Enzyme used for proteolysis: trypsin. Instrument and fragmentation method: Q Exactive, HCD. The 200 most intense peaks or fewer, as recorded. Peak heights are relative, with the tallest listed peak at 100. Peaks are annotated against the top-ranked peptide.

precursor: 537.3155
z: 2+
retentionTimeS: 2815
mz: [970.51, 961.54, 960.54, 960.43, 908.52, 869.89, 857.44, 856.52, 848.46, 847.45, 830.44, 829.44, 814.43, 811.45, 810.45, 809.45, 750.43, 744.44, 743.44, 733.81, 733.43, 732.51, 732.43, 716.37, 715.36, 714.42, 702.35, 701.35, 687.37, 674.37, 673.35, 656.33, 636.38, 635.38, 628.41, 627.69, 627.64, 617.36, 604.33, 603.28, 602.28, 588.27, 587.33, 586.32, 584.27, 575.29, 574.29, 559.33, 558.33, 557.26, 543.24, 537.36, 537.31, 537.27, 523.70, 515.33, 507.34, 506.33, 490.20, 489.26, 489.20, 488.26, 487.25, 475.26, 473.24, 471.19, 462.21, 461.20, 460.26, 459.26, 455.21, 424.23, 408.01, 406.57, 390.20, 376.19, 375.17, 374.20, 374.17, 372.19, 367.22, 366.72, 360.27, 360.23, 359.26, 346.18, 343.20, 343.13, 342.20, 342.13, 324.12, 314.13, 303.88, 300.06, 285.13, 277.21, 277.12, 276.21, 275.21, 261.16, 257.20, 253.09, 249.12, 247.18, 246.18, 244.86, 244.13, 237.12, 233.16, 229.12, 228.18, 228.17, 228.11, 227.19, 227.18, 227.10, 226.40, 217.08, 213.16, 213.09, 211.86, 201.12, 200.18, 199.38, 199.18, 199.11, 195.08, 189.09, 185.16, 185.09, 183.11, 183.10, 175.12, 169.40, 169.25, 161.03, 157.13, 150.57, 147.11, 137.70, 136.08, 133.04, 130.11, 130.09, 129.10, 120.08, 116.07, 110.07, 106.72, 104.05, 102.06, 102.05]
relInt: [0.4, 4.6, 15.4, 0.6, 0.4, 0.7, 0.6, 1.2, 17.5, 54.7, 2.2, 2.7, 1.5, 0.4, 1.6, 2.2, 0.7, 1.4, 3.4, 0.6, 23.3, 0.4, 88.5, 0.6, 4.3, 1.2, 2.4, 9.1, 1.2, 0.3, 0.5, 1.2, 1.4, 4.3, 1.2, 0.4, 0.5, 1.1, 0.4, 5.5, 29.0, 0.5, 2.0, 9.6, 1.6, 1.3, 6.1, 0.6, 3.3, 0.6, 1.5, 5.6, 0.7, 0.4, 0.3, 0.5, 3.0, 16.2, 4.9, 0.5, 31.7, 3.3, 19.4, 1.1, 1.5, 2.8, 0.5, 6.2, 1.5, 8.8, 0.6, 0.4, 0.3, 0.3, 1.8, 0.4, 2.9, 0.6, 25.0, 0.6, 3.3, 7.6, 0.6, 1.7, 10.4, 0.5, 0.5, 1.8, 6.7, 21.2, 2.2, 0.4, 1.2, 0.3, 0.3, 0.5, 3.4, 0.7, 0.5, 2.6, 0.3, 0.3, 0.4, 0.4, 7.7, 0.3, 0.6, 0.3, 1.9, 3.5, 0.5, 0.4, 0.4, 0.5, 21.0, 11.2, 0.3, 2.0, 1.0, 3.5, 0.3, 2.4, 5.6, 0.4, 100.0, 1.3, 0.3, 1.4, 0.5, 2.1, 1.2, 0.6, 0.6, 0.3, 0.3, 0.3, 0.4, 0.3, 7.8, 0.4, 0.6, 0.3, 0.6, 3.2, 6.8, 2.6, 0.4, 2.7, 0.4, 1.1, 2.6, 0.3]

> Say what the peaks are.
102.06	immonium E
120.08	immonium F
129.10	y1-H2O
130.09	y1-NH3
130.11	y1-H2O isotope
147.11	y1
185.09	int DP-CO
185.16	int IV-CO
199.11	int PE-CO
199.18	a2
200.18	a2 isotope
201.12	int ID-CO
213.09	int DP
213.16	int IV
227.10	int PE
227.18	b2
228.11	int PE isotope
228.17	y2-H2O
229.12	int ID
233.16	int FI-CO
246.18	y2
247.18	y2 isotope
249.12	int EF-CO
261.16	int FI
277.12	int EF
324.12	int DPE-H2O
342.13	int DPE
342.20	b3
343.13	int DPE isotope
343.20	b3 isotope
359.26	y3
360.23	int FIV
360.27	y3 isotope
366.72	y6^2+
367.22	y6^2+ isotope
372.19	int EFI-H2O
374.17	int PEF
375.17	int PEF isotope
390.20	int EFI
424.23	y7^2+
455.21	int IDPE
487.25	int PEFI
488.26	int PEFI isotope
489.20	int DPEF
489.26	int PEFI 2nd isotope
490.20	int DPEF isotope
506.33	y4
507.34	y4 isotope
537.31	precursor^2+
586.32	int PEFIV
587.33	int PEFIV isotope
617.36	y5-H2O
635.38	y5
636.38	y5 isotope
687.37	a6
714.42	y6-H2O
715.36	b6
716.37	b6 isotope
732.43	y6
733.43	y6 isotope
829.44	y7-H2O
830.44	y7-NH3
847.45	y7
848.46	y7 isotope
960.54	y8
961.54	y8 isotope

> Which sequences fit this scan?
* IIDPEFIVK | near certain